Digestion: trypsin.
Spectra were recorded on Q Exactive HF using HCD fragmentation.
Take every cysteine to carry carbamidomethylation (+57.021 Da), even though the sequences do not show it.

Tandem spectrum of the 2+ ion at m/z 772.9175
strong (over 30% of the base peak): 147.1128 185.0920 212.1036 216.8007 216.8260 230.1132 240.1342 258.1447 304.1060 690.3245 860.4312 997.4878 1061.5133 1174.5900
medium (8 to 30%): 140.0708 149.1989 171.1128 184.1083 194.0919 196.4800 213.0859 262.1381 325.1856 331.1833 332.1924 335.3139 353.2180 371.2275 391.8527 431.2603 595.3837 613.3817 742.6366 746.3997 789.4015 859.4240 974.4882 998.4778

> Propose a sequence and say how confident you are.
IGSLLSNNSLDVNAK
Certainty: near certain
Not ruled out: none in contention

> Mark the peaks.
y(1) 147.1128; b(2) 171.1128; b(3)-H2O 240.1342; b(3) 258.1447; y(3) 332.1924; b(4)-H2O 353.2180; b(4) 371.2275; y(4) 431.2603; y(7) 746.3997; y(9) 974.4882; y(10) 1061.5133; y(11) 1174.5900

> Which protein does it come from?
Centrosomal protein 43 (CEP43, Q2YDD1), residues 226 to 240.